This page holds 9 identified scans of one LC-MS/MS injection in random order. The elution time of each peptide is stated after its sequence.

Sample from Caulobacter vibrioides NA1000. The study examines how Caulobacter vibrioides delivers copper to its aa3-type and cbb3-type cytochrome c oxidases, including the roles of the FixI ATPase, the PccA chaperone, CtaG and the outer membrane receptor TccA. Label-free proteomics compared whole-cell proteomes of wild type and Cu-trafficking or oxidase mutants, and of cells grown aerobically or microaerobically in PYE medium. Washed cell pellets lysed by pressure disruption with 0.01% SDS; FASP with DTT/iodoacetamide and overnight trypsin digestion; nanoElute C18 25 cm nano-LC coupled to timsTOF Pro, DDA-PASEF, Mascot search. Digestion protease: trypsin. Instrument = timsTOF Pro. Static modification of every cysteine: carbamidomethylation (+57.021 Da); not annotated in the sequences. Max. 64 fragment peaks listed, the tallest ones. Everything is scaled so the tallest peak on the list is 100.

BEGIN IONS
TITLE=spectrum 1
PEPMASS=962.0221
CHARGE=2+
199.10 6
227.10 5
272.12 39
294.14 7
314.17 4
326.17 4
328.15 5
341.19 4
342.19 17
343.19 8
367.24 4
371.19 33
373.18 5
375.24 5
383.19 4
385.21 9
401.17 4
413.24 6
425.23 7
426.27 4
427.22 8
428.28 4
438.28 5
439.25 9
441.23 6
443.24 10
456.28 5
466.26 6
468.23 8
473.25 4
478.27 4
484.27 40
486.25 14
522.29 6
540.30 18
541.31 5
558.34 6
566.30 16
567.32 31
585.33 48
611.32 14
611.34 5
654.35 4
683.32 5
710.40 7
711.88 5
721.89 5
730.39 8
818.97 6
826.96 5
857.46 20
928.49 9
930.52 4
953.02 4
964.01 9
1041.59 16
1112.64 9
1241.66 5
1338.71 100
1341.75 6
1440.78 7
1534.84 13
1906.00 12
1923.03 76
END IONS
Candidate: AAEVLTPEALAFVADLHR - firm, 99%
Ion assignments:
m/z 227.10: internal-PE
m/z 272.12: b3
m/z 314.17: internal-EAL
m/z 371.19: b4
m/z 413.24: internal-AEVL
m/z 441.23: internal-LTPE
m/z 466.26: b5-H2O
m/z 484.27: b5
m/z 540.30: y4
m/z 567.32: b6-H2O
m/z 585.33: b6
m/z 611.32: y5
m/z 710.40: y6
m/z 711.88: y13-NH3 2+
m/z 857.46: y7
m/z 928.49: y8
m/z 953.02: precursor-H2O 2+
m/z 1041.59: y9
m/z 1112.64: y10
m/z 1241.66: y11
m/z 1338.71: y12
m/z 1534.84: y14-H2O
m/z 1923.03: precursor
Elution time: 45.0 minutes

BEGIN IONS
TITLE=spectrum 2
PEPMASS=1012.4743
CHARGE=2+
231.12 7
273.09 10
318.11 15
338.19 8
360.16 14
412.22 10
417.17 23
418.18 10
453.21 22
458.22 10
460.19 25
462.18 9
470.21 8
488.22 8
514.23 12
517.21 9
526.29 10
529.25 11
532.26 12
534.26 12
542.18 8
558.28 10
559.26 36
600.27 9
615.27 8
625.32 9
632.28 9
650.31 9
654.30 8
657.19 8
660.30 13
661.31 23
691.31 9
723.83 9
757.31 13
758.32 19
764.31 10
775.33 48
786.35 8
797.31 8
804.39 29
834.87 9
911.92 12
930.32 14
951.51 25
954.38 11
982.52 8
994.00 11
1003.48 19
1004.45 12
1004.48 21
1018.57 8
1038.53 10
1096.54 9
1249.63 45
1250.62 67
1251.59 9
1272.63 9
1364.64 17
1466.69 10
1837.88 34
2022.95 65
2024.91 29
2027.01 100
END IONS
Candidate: DAMVAATDPGGSGTINLDYR - firm, 99%
Ion assignments:
m/z 318.11: b3
m/z 338.19: y2
m/z 417.17: b4
m/z 453.21: y3
m/z 470.21: b5-H2O
m/z 488.22: b5
m/z 559.26: b6
m/z 625.32: y12 2+
m/z 660.30: b7
m/z 757.31: b8-H2O
m/z 775.33: b8
m/z 804.39: y16 2+
m/z 951.51: y8
m/z 1003.48: precursor-H2O 2+
m/z 1038.53: y9
m/z 1249.63: y12
m/z 1364.64: y13
m/z 1837.88: y18
Elution time: 36.2 minutes

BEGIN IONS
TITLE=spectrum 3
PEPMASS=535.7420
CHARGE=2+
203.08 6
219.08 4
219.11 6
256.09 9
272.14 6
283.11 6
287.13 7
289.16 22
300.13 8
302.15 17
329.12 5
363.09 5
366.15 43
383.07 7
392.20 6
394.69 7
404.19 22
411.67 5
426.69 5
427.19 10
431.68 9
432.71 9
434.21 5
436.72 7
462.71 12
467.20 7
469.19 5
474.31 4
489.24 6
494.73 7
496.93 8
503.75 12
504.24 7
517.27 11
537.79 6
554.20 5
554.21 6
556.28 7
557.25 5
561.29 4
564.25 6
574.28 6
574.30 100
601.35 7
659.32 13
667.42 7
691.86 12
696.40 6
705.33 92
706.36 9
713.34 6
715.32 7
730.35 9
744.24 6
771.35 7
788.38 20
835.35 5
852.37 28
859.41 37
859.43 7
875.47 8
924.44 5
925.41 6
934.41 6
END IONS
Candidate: FAM(+15.99)MGLDGGR - firm, 99%
Ion assignments:
m/z 219.11: b2
m/z 272.14: y3-NH3
m/z 289.16: y3
m/z 302.15: b3-CH4SO
m/z 366.15: b3
m/z 394.69: y8-CH4SO 2+
m/z 404.19: y4
m/z 426.69: y8 2+
m/z 517.27: y5
m/z 554.21: b5
m/z 556.28: y6-H2O
m/z 574.30: y6
m/z 705.33: y7
m/z 788.38: y8-CH4SO
m/z 835.35: y8-NH3
m/z 852.37: y8
m/z 859.41: y9-CH4SO
Elution time: 28.0 minutes

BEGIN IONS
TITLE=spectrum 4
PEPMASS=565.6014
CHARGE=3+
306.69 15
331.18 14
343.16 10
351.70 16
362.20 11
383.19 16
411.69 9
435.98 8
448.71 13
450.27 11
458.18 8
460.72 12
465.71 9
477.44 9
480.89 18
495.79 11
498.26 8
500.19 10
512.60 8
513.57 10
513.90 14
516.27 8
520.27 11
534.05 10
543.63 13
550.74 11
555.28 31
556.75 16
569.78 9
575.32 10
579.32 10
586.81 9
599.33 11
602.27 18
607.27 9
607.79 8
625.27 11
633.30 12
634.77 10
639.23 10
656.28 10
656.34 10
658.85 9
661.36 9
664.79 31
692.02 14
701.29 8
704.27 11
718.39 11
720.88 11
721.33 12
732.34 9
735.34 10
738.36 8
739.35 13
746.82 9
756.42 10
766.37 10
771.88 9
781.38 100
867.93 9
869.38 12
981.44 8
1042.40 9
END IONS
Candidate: VGPLDLGDM(+15.99)PEGHWR - firm, 99%
Ion assignments:
m/z 383.19: internal-GPLD
m/z 498.26: y3
m/z 550.74: y9 2+
m/z 555.28: y4
m/z 607.27: y10 2+
m/z 656.28: y11-NH3 2+
m/z 664.79: y11 2+
m/z 721.33: y12 2+
m/z 781.38: y6
Elution time: 35.2 minutes

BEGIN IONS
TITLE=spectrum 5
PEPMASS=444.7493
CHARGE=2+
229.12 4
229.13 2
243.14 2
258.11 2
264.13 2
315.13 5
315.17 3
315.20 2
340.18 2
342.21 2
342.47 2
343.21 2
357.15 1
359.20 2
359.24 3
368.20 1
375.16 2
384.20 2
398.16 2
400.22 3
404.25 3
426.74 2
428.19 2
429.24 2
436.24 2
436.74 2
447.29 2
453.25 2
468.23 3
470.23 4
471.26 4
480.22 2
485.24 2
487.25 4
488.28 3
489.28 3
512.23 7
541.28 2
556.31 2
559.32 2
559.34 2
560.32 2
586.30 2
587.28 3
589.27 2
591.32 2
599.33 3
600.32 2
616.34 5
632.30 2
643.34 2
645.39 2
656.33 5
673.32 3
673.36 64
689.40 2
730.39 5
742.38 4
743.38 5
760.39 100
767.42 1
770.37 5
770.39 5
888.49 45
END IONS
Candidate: KSGGAELAR - firm, 99%
Ion assignments:
m/z 229.13: y2-NH3
m/z 258.11: internal-GAE
m/z 315.13: internal-GGAE
m/z 342.21: y3-NH3
m/z 359.24: y3
m/z 436.24: precursor-NH3 2+
m/z 471.26: y4-NH3
m/z 488.28: y4
m/z 559.32: y5
m/z 616.34: y6
m/z 643.34: b7
m/z 656.33: y7-NH3
m/z 673.36: y7
m/z 742.38: y8-H2O
m/z 760.39: y8
m/z 888.49: precursor
Elution time: 11.1 minutes

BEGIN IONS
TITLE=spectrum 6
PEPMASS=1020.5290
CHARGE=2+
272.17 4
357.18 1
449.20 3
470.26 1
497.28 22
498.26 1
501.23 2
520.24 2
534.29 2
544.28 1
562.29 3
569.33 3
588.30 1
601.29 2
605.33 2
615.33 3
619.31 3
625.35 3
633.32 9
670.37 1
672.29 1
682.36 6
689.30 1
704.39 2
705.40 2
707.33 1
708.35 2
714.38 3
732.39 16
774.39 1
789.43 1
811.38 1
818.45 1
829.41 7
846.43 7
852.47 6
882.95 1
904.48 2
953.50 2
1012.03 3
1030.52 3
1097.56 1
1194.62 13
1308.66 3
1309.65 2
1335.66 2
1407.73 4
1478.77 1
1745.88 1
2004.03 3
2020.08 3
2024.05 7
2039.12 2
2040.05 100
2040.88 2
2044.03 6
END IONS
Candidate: YLGDLAVNPSGTGLGQPGAPR - firm, 99%
Ion assignments:
m/z 272.17: y2
m/z 449.20: b4
m/z 497.28: y5
m/z 534.29: a5
m/z 544.28: b5-H2O
m/z 562.29: b5
m/z 605.33: a6
m/z 625.35: y6
m/z 633.32: b6
m/z 682.36: y7
m/z 704.39: a7
m/z 714.38: b7-H2O
m/z 732.39: b7
m/z 829.41: b8-NH3
m/z 846.43: b8
m/z 852.47: y9
m/z 953.50: y10
m/z 1012.03: precursor-NH3 2+
m/z 1030.52: b10
m/z 1097.56: y12
m/z 1194.62: y13
m/z 1308.66: y14
m/z 1407.73: y15
m/z 1478.77: y16
m/z 1745.88: y19-H2O
m/z 2040.05: precursor
Elution time: 37.1 minutes

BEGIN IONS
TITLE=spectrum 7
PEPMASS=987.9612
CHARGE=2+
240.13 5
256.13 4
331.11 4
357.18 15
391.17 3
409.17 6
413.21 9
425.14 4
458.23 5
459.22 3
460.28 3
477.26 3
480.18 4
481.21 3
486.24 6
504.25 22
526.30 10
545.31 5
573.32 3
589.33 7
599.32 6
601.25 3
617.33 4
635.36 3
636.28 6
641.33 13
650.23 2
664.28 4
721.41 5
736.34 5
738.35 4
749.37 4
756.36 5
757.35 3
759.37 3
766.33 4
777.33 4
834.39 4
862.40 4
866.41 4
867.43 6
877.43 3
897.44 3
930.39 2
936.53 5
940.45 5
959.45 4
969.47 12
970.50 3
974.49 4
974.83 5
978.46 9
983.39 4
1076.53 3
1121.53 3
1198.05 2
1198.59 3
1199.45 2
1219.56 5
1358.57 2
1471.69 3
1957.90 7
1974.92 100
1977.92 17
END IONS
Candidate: GGELFLCTQNVDDLHEK - firm, 99%
Ion assignments:
m/z 357.18: b4
m/z 413.21: y3
m/z 486.24: b5-H2O
m/z 504.25: b5
m/z 526.30: y4
m/z 589.33: a6
m/z 599.32: b6-H2O
m/z 617.33: b6
m/z 641.33: y5
m/z 736.34: y12 2+
m/z 738.35: y6-H2O
m/z 756.36: y6
m/z 866.41: y14 2+
m/z 959.45: y16 2+
m/z 969.47: y8
m/z 1198.59: y10
m/z 1219.56: b11
m/z 1358.57: y11
m/z 1471.69: y12
m/z 1974.92: precursor
Elution time: 35.2 minutes

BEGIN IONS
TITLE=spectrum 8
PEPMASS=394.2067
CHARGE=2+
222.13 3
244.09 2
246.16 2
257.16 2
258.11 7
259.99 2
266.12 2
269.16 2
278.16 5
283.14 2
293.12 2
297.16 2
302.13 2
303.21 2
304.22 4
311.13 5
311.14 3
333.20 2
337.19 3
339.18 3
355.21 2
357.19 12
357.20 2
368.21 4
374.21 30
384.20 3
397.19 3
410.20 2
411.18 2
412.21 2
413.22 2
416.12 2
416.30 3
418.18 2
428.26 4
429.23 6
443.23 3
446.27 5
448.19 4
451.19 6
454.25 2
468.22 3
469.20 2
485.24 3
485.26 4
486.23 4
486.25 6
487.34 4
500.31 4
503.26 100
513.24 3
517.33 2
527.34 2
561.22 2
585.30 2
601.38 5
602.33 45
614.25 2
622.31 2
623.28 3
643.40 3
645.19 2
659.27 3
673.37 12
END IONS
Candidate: GGAVEQAR - firm, 99%
Ion assignments:
m/z 246.16: y2
m/z 258.11: internal-EQ
m/z 337.19: y6 2+
m/z 357.19: y3-NH3
m/z 485.24: y4-H2O
m/z 486.23: y4-NH3
m/z 503.26: y4
m/z 585.30: y5-NH3
m/z 602.33: y5
m/z 673.37: y6
Elution time: 10.2 minutes

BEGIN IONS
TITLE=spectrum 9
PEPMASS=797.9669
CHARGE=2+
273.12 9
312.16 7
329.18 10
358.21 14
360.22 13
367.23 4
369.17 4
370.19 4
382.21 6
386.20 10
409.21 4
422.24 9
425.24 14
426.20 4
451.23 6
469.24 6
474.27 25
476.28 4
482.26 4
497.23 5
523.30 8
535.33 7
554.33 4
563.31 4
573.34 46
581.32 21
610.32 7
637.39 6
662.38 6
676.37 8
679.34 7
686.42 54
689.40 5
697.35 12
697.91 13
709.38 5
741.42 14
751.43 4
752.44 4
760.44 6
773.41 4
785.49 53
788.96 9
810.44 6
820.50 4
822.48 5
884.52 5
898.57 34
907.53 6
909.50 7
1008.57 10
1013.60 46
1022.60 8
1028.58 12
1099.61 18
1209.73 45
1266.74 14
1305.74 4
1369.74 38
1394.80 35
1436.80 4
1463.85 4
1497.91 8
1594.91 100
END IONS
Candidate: ISAGGPVDLVIVNAAAK - firm, 99%
Ion assignments:
m/z 273.12: internal-SAGG
m/z 312.16: internal-PVD
m/z 329.18: b4
m/z 358.21: a5
m/z 360.22: y4
m/z 386.20: b5
m/z 425.24: internal-PVDL
m/z 474.27: y5
m/z 573.34: y6
m/z 637.39: internal-PVDLVI
m/z 662.38: y14 2+
m/z 679.34: b8-H2O
m/z 686.42: y7
m/z 689.40: y15-NH3 2+
m/z 697.35: b8
m/z 697.91: y15 2+
m/z 741.42: y16 2+
m/z 785.49: y8
m/z 788.96: precursor-H2O 2+
m/z 810.44: b9
m/z 898.57: y9
m/z 909.50: b10
m/z 1013.60: y10
m/z 1022.60: b11
m/z 1209.73: y12
m/z 1266.74: y13
m/z 1305.74: y14-H2O
m/z 1394.80: y15
m/z 1594.91: precursor
Elution time: 40.4 minutes